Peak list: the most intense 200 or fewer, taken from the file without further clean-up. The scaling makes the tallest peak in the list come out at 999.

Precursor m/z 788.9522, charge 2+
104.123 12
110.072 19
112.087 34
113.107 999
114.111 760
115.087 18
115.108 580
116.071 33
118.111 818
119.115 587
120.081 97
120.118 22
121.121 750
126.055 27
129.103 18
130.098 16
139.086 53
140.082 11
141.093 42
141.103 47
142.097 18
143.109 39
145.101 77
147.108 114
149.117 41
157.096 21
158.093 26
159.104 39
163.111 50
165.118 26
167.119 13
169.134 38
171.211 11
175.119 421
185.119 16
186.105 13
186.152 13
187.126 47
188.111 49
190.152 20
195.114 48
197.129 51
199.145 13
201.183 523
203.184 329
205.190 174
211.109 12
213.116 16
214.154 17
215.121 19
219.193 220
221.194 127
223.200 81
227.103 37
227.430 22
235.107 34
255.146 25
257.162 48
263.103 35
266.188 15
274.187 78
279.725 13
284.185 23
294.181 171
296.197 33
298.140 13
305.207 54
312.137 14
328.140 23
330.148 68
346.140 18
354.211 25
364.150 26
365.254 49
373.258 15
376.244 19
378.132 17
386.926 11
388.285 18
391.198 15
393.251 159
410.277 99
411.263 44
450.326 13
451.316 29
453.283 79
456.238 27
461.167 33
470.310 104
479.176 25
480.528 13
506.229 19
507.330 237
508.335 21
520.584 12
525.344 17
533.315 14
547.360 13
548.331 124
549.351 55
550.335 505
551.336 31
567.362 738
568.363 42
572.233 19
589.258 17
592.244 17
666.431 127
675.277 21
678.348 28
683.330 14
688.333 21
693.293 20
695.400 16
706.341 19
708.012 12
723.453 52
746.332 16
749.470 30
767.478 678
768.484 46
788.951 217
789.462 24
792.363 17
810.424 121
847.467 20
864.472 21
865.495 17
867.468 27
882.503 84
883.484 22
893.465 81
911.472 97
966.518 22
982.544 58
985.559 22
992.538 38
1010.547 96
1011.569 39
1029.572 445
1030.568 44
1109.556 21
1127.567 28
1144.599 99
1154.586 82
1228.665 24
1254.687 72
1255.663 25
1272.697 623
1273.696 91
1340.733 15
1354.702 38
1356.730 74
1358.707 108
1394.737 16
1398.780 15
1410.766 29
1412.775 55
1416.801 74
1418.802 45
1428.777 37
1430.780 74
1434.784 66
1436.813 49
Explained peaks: immonium R-NH3 at 112.09, tag reporter at 113.11, tag reporter at 114.11, tag reporter at 115.11, tag reporter at 118.11, tag reporter at 119.12, tag reporter at 120.12, tag reporter at 121.12, y1-NH3 at 158.09, internal PP-CO at 167.12, internal VP-CO at 169.13, y1 at 175.12, internal PP at 195.11, internal VP at 197.13, internal VV at 199.15, internal DF-CO at 235.11, y2-NH3 at 257.16, internal DF at 263.10, y2 at 274.19, y5²⁺ at 284.19, internal VPP at 294.18, internal PVV at 296.20, internal FDT-H2O at 346.14, internal FDT at 364.15, y3 at 373.26, internal DFD at 378.13, internal VPPV at 393.25, y4-NH3 at 453.28, b5²⁺ at 456.24, y4 at 470.31, internal DFDT at 479.18, b2 at 548.33, y5-NH3 at 550.34, y5-NH3+i at 551.34, y5 at 567.36, y5+i at 568.36, y6 at 666.43, b3 at 695.40, y7-H2O at 749.47, y7 at 767.48, y7+i at 768.48, precursor²⁺ at 788.95, b4 at 810.42, y8 at 882.50, a5 at 883.48, b5-H2O at 893.47, b5 at 911.47, a6 at 982.54, b6-H2O at 992.54, b6 at 1010.55, y9-H2O at 1011.57, y9 at 1029.57, y9+i at 1030.57, y10-NH3 at 1127.57, y10 at 1144.60
Candidates, best first:
#1 [iTRAQ8plex]-KDFDTVPPVVR (prob. 60%)
#2 K[iTRAQ8plex]DFDTVPPVVR (prob. 40%)
Observed mass: 1575.890 Da

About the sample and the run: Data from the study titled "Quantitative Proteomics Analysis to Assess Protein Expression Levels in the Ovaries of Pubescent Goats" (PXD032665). Taxonomy: Capra hircus. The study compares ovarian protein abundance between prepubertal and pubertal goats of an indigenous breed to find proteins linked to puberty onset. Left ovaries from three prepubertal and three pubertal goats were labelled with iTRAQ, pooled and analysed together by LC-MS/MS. Sample details: strain: Anhui white goat; material: ovary; itraq mix: prepubertal and pubertal ovaries. Cleaved with trypsin. Run on Q Exactive HF.